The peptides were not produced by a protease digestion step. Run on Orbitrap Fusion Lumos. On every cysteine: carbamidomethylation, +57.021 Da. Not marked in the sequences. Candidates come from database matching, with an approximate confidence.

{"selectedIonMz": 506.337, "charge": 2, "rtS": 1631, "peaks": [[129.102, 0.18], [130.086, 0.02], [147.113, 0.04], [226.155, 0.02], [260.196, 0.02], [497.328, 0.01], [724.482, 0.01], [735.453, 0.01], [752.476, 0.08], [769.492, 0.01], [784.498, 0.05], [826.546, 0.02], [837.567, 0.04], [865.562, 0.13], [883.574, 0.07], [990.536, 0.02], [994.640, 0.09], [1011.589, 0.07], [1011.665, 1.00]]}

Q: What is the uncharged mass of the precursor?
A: A neutral mass of 1010.659 Da follows from (m/z − 1.00728) × 2.

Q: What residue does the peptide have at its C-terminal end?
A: The residue is lysine (K).

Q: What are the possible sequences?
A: {"KVTRPAVLK": "99%"}

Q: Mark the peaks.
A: {"129.102": "y1-H2O", "130.086": "y1-NH3", "147.113": "y1", "260.196": "y2", "497.328": "precursor-H2O²⁺", "724.482": "a7", "735.453": "b7-NH3", "752.476": "b7", "784.498": "y7", "837.567": "a8", "865.562": "b8", "883.574": "y8", "1011.665": "precursor"}